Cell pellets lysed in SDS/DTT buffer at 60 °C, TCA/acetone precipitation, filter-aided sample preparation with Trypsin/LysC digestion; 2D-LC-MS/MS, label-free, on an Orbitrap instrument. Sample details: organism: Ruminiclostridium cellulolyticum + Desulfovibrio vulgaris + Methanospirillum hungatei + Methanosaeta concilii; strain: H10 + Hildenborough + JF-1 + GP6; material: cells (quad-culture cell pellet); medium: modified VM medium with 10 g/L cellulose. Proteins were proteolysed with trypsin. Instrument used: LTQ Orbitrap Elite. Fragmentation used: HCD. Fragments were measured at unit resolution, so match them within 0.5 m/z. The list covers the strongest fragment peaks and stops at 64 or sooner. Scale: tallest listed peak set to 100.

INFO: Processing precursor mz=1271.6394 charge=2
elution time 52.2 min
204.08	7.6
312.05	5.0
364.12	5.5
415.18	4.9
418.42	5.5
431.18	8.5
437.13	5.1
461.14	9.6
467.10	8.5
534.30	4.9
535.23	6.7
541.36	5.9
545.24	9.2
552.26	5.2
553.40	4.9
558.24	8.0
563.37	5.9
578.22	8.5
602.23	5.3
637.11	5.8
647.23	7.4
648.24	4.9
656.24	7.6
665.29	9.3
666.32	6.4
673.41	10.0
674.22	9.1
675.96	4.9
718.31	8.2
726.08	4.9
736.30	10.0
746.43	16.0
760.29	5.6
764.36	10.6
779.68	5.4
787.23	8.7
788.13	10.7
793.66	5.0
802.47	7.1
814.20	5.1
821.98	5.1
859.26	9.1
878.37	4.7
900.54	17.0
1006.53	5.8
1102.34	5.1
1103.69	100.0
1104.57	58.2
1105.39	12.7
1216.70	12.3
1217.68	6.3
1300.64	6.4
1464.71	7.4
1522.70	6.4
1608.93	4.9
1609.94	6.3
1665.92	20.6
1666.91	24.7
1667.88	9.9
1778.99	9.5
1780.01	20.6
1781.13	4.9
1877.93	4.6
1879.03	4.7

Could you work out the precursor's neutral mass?
2541.264 Da, obtained as 2 × (m/z − 1.00728).

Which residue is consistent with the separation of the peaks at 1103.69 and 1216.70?
With a residue mass of 113.08, leucine or isoleucine (L/I) matches the gap of 113.01.

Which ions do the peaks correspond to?
* 204.08 = y2 +GK
* 673.41 = y6
* 802.47 = y7 +E
* 1006.53 = y9 +GF
* 1103.69 = y10 +P
* 1216.70 = y11 +I
* 1464.71 = y13 +TF
* 1608.93 = y15 +SG
* 1665.92 = y16 +G
* 1778.99 = y17 +I
* 1877.93 = y18 +V
* 552.26 = b5
* 665.29 = b6 +L
* 764.36 = b7 +V
* 541.36 = y5-17
* 534.30 = b5-18
* 535.23 = b5-17
* 647.23 = b6-18
* 746.43 = b7-18
* 437.13 = a4
* 736.30 = a7
* 1104.57 = y10 13C
* 1217.68 = y11 13C
* 1666.91 = y16 13C
* 1879.03 = y18 13C

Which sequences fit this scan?
- GEDYSLVIGSGTFIPGFEDQLIGK	99%

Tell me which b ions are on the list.
b5, b6 and b7.

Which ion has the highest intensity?
Ion y10 is the peak at m/z 1103.69: the last 10 residues (PGFEDQLIGK), charge 1+.